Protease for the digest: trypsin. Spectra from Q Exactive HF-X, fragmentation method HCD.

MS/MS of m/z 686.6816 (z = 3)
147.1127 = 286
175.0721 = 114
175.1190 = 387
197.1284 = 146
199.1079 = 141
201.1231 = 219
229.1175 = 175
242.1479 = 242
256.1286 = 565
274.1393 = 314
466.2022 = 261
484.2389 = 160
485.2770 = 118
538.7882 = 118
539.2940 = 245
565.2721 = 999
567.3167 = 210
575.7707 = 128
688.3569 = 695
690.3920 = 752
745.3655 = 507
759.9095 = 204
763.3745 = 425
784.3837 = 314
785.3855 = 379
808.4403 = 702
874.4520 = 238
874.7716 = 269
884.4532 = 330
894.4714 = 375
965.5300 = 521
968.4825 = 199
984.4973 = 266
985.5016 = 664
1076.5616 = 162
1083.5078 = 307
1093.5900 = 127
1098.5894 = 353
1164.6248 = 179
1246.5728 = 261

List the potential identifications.
1. HNDVVPTMAQGVIEYKEK, high

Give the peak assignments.
y1 = 147.1127, b4 = 466.2022, y9-NH3 2+ = 538.7882, b5 = 565.2721, y4 = 567.3167, b11 2+ = 575.7707, b7-H2O = 745.3655, b7 = 763.3745, y8 = 965.5300, y9-NH3 = 1076.5616, y9 = 1093.5900, y10 = 1164.6248
Likely co-fragmented peptide: SSVLTVSNVYSSK [z=2] - b2 = 175.0721, b3 = 274.1393, y4 = 484.2389, y7 = 784.3837, y9 = 984.4973